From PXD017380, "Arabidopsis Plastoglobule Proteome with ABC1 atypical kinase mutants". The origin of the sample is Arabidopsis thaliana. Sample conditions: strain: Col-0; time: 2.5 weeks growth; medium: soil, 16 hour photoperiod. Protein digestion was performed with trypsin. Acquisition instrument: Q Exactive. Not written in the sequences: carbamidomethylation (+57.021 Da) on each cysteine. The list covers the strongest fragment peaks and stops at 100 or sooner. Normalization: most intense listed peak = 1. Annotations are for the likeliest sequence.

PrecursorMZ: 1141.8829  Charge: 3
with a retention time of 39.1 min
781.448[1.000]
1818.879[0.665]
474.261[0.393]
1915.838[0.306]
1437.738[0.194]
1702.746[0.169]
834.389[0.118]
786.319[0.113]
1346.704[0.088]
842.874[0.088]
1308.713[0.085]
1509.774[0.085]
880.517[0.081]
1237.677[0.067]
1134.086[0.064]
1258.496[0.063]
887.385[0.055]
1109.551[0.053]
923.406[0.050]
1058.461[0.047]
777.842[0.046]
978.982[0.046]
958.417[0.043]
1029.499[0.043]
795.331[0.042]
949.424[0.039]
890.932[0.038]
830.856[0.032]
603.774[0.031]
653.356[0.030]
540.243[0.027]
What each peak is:
* 474.261 = y4
* 781.448 = y7 +PPI
* 880.517 = y8 +V
* 1237.677 = y11 +EEV
* 1308.713 = y12 +A
* 1437.738 = y13 +E
* 1258.496 = b11
* 795.331 = b14++ +TET
* 1702.746 = b15 +L
* 887.385 = b16++ +A
* 1915.838 = b18 +AA
* 958.417 = b18++
* 1058.461 = b20++ +AE
* 786.319 = b14-H2O++
* 842.874 = b15-H2O++
* 949.424 = b18-H2O++
Call: AEDDSPEKEEQTETLAAAAEAEEVVPPIPETK [high]
Theoretical neutral mass: 3422.6100 Da
Matched intensity: 66%
Bond coverage: 11 of 31
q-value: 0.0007
Neutral mass: 3422.627 Da
Stretches of unproven order: A1-Q11, T12-T14, E22-V24, P26-I28, P29-K32